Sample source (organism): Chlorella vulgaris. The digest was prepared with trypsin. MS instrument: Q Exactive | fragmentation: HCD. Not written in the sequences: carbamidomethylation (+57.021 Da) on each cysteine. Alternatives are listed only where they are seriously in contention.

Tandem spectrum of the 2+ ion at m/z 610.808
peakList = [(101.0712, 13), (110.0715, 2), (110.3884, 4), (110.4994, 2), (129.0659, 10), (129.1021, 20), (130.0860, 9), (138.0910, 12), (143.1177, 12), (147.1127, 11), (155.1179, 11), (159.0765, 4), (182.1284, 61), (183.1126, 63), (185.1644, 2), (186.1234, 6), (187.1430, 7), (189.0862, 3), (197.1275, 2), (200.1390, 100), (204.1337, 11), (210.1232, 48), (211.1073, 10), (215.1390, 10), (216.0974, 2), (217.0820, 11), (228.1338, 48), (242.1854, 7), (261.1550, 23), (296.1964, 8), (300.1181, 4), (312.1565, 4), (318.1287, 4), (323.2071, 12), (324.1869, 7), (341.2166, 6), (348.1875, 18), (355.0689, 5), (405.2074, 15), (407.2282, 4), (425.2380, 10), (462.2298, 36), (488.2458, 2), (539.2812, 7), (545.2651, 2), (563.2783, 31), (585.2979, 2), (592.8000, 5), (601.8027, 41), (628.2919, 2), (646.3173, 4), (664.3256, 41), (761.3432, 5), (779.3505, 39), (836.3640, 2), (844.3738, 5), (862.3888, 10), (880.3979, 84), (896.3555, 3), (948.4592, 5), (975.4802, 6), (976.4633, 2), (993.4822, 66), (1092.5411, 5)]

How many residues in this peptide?
13 amino acid residues.

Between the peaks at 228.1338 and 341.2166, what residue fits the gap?
Observed 113.0828, residue mass 113.0841, matched to leucine or isoleucine (L/I).

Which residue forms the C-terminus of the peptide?
K (lysine).

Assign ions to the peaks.
  147.1127 y(1) +K
  204.1337 y(2) +G
  261.1550 y(3) +G
  348.1875 y(4) +S
  405.2074 y(5) +G
  462.2298 y(6) +G
  563.2783 y(7) +T
  664.3256 y(8) +T
  779.3505 y(9) +D
  880.3979 y(10) +T
  993.4822 y(11) +I
  1092.5411 y(12) +V
  228.1338 b(2) +QV
  341.2166 b(3) +I
  129.1021 y(1)-18
  130.0860 y(1)-17
  186.1234 y(2)-18
  545.2651 y(7)-18
  646.3173 y(8)-18
  761.3432 y(9)-18
  862.3888 y(10)-18
  975.4802 y(11)-18
  976.4633 y(11)-17
  210.1232 b(2)-18
  211.1073 b(2)-17
  323.2071 b(3)-18
  324.1869 b(3)-17
  425.2380 b(4)-17
  539.2812 b(5)-18
  101.0712 a(1)
  200.1390 a(2)
  601.8027 precursor-18(2+)
  159.0765 internal TG
  187.1430 internal IT-28
  189.0862 internal TD-28
  197.1275 internal IT-18
  215.1390 internal IT
  216.0974 internal TGG
  217.0820 internal TD
  300.1181 internal TDT-18
  318.1287 internal TDT

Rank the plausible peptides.
QVITDTTGGSGGK
Probability: 0.99

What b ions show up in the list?
b2 and b3.

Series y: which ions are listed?
y1, y2, y3, y4, y5, y6, y7, y8, y9, y10, y11 and y12.